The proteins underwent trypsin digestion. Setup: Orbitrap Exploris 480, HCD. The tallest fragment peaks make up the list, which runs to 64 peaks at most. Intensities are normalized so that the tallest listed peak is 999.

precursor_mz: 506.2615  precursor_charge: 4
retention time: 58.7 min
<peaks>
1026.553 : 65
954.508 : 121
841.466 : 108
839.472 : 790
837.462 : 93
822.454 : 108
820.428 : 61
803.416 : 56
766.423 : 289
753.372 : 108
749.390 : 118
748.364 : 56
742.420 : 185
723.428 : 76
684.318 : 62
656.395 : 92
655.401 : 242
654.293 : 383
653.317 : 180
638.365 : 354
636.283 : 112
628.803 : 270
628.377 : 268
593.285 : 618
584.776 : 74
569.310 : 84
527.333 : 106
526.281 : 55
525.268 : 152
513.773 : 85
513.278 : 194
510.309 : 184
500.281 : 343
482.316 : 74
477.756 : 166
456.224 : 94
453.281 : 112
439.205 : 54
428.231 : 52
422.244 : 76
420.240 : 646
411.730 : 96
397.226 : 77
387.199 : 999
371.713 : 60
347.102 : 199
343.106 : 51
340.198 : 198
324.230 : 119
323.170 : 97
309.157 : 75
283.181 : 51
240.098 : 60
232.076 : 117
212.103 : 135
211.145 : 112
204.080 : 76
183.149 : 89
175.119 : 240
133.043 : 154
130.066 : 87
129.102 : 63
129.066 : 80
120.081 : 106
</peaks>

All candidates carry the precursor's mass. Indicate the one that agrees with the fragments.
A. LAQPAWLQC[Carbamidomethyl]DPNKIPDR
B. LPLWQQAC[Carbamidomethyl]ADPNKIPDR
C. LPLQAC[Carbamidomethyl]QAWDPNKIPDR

LPLWQQAC[Carbamidomethyl]ADPNKIPDR, choice B.

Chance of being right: 0.99
What each peak is: 133.043 is immonium C(cam), 175.119 is y(1), 183.149 is a(2), 204.080 is int. AC[Carbamidomethyl]-CO, 211.145 is b(2), 212.103 is int. PN, 232.076 is int. AC[Carbamidomethyl], 324.230 is b(3), 340.198 is int. PNK, 347.102 is int. C[Carbamidomethyl]AD, 371.713 is y(6)++, 387.199 is y(3), 397.226 is int. PLW, 411.730 is y(7)-NH3++, 420.240 is y(7)++, 428.231 is int. LWQ, 453.281 is int. PNKI, 477.756 is y(8)++, 500.281 is y(4), 510.309 is b(4), 513.278 is y(9)++, 584.776 is y(10)-NH3++, 593.285 is y(10)++, 628.377 is y(5), 628.803 is y(11)++, 638.365 is b(5), 684.318 is y(12)-NH3++, 742.420 is y(6), 749.390 is b(6)-NH3, 753.372 is b(13)-NH3++, 766.423 is b(6), 820.428 is b(7)-NH3, 822.454 is y(7)-NH3, 837.462 is b(7), 839.472 is y(7), 954.508 is y(8)